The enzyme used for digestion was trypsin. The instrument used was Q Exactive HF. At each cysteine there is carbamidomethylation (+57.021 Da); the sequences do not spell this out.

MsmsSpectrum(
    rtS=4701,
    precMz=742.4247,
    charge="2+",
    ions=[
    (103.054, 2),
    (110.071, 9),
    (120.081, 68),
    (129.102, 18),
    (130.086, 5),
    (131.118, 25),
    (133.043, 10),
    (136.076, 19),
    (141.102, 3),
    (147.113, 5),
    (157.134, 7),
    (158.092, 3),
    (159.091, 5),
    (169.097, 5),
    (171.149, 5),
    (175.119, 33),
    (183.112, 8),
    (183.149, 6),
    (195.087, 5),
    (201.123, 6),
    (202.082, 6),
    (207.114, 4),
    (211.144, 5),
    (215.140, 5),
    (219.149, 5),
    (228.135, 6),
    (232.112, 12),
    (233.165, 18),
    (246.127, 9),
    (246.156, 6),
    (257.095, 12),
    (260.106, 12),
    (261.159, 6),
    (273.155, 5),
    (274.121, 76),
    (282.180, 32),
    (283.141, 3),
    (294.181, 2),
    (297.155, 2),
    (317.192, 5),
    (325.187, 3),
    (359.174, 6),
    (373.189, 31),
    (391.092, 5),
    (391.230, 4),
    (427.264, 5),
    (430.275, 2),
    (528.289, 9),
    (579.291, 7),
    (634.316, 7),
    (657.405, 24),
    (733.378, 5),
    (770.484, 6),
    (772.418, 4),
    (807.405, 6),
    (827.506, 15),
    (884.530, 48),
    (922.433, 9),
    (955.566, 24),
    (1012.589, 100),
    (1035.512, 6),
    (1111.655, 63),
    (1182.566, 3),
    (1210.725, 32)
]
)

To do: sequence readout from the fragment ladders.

For the precursor at m/z 742.4247 in charge state 2+, the neutral mass is 1482.835 Da.

Reading from the C-terminal end, the y series starts at water plus a proton (19.018):
y1 175.119: +156.101 = R
y2 246.156: +71.037 = A
y3 317.192: +71.036 = A
y4 430.275: +113.083 = L/I
y 657.405: +227.130 = possibly A + R, or L/I + N, or Q + V (order not shown)
y 770.484: +113.079 = L/I
y 827.506: +57.022 = G
y 884.530: +57.024 = G
y 955.566: +71.036 = A
y 1012.589: +57.023 = G
y 1111.655: +99.066 = V
y 1210.725: +99.070 = V
From the end of the y ladder to the whole peptide (MH+): 273.12 = possibly C(+57.02) + L/I, or S + W (order not shown)

b series, read from the N-terminus, starting from a proton (1.007):
b2 274.121: +273.114 = possibly C(+57.02) + L/I, or S + W (order not shown)
b3 373.189: +99.068 = V

What the steps support is (273.114 Da)VVGAGGL(227.130 Da)LAAR; they leave the rest open. L stands for leucine or isoleucine, which have the same mass.

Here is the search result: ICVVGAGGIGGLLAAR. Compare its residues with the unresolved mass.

IC[Carbamidomethyl] accounts for the 273.114 gap (calc. 273.115).
GGL accounts for the 227.130 gap (calc. 227.127).
Whole peptide: calculated 1482.834 Da, measured 1482.835.

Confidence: near certain, 99%
Matched peaks: y1 at 175.119 | y2 at 246.156 | y3 at 317.192 | y4 at 430.275 | y7 at 657.405 | y8 at 770.484 | y9 at 827.506 | y10 at 884.530 | y11 at 955.566 | y12 at 1012.589 | y13 at 1111.655 | y14 at 1210.725 | b2 at 274.121 | b3 at 373.189 | y1-NH3 at 158.092 | a2 at 246.127 | internal-VGA at 228.135 | internal-CV-CO at 232.112 | internal-CV at 260.106 | internal-CVV at 359.174 | C(cam) immonium at 133.043